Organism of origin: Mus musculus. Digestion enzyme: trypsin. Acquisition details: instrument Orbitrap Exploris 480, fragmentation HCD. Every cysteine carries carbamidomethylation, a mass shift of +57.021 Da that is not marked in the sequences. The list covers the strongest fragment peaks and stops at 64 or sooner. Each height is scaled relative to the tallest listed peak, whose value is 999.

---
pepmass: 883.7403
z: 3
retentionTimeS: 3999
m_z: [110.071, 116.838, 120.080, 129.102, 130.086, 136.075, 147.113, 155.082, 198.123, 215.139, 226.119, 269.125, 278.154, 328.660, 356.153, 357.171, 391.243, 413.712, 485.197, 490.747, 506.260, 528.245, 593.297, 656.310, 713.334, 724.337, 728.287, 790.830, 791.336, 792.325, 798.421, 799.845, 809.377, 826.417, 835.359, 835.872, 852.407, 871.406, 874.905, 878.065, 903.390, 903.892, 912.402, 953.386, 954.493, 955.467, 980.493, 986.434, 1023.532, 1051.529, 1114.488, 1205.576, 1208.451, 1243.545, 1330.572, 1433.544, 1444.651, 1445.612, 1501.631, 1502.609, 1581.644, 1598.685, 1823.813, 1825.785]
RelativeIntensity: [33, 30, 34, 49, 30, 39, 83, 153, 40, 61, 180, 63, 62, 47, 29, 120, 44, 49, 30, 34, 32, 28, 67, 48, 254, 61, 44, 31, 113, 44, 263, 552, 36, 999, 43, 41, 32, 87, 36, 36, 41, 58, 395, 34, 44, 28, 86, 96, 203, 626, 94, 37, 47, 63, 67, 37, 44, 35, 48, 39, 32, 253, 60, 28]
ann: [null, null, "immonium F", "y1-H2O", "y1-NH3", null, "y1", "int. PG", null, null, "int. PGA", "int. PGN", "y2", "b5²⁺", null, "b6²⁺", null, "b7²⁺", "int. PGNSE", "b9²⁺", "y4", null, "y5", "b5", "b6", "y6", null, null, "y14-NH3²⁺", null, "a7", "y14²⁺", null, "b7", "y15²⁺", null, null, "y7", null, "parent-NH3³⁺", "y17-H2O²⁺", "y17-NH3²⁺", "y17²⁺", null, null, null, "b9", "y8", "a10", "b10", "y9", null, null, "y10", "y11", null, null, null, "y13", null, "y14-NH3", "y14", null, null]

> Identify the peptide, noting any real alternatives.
{"RQENQGLPGAPGNSEQDFMSDLMK": "99%"}

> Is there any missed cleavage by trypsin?
Yes; the enzyme missed 1, after R1.

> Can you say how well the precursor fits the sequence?
Calculated m/z: 883.7392; error: +1.2 ppm.

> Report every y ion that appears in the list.
y1, y2, y4, y5, y6, y7, y8, y9, y10, y11, y13, y14, y15 and y17.

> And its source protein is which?
Amyloid beta A4 precursor protein-binding family B member 1-interacting protein (Apbb1ip, Q8R5A3), residues 637 to 660.